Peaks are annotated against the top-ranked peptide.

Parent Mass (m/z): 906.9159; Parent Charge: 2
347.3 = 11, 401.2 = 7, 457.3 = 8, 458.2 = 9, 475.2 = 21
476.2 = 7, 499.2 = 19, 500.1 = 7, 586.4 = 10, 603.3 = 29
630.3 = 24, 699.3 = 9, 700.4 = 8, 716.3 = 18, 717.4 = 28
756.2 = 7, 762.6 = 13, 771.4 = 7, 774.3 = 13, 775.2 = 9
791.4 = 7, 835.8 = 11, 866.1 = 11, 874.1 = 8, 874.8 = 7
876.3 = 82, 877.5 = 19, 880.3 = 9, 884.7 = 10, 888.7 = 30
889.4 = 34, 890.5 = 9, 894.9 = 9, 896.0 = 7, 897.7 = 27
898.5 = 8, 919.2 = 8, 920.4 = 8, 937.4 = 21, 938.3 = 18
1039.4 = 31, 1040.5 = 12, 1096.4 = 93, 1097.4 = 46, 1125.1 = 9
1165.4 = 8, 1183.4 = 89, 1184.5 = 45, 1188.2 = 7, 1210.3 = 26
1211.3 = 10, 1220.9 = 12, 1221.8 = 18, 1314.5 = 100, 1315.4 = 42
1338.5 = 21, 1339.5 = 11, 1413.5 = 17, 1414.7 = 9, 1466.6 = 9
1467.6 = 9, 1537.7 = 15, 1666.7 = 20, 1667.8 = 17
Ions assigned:
| m/z | ion |
|---|---|
| 347.3 | y3 |
| 475.2 | y4 |
| 603.3 | y5 |
| 716.3 | y6 |
| 876.3 | y7 |
| 1039.4 | y8 |
| 1096.4 | y9 |
| 1183.4 | y10 |
| 1314.5 | y11 |
| 1413.5 | y12 |
| 771.4 | y13(2+) |
| 835.8 | y14(2+) |
| 499.2 | b5 |
| 630.3 | b6 |
| 717.4 | b7 |
| 774.3 | b8 |
| 937.4 | b9 |
| 1210.3 | b11 |
| 1338.5 | b12 |
| 1466.6 | b13 |
| 1537.7 | b14 |
| 1666.7 | b15 |
| 457.3 | y4-18 |
| 458.2 | y4-17 |
| 1165.4 | y10-18 |
| 756.2 | b8-18 |
| 919.2 | b9-18 |
| 920.4 | b9-17 |
| 699.3 | y6-17 or b7-18 |
| 897.7 | parent-18(2+) |
| 476.2 | y4+i |
| 500.1 | b5+i |
| 877.5 | y7+i |
| 1040.5 | y8+i |
| 1184.5 | y10+i |
| 1211.3 | b11+i |
| 1315.4 | y11+i |
| 1339.5 | b12+i |
| 1414.7 | y12+i |
| 1467.6 | b13+i |
| 1667.8 | b15+i |
Leading candidate: AAEQVMSGYC[Carbamidomethyl]IQQAEK
ID confidence: confident, 99%
Competing matches: none found
Modifications: carbamidomethylation on C10 | Explained intensity: 76% | Neutral mass: 1811.817 Da

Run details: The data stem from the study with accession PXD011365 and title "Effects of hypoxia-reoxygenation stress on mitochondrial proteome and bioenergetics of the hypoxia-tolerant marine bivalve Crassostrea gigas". The specimen is from Magallana gigas. The sample: material: gill mitochondria; extract: phosphoprotein-enriched mitochondrial proteins. Enzyme: trypsin. Fragment masses are of low resolution, good to about 0.5 m/z.